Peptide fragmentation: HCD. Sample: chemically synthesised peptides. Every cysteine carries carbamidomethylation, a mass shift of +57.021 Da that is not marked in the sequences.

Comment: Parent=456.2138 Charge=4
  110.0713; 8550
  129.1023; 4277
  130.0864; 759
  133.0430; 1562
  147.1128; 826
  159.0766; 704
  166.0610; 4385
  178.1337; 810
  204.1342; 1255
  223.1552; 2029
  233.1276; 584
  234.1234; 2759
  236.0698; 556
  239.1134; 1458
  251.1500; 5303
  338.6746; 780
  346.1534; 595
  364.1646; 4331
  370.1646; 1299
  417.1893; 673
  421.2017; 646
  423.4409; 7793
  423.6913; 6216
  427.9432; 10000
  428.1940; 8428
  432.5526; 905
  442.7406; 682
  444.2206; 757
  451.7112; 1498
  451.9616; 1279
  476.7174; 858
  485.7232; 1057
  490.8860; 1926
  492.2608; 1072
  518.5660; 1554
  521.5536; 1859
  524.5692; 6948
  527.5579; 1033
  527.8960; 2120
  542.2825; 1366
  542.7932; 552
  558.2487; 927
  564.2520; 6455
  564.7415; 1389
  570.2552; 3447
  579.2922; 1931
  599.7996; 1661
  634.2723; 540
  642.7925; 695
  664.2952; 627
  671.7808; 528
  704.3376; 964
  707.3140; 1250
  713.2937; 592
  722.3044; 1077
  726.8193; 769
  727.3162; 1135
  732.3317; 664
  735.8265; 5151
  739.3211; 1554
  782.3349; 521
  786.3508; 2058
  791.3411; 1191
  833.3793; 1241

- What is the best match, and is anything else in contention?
  IHTGERPYECSKCGK, probability 99%

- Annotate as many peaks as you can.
  H immonium at 110.07, y1-H2O at 129.10, y1-NH3 at 130.09, C(cam) immonium at 133.04, y1 at 147.11, int TG at 159.08, y2 at 204.13, a2 at 223.16, int HT at 239.11, b2 at 251.15, y3-H2O at 346.15, y3 at 364.16, y6 2+ at 370.16, y14 4+ at 427.94, y14 4+ 13C at 428.19, int TGER at 444.22, prec-H2O 4+ at 451.71, prec-NH3 4+ at 451.96, y12 3+ at 490.89, y4 at 492.26, y13 3+ at 524.57, y9 2+ at 564.74, y14 3+ at 570.26, y5 at 579.29, y10 2+ at 642.79, y11 2+ at 707.31, y12-H2O 2+ at 726.82, y12-NH3 2+ at 727.32, y12 2+ at 735.83, y6 at 739.32, y13 2+ at 786.35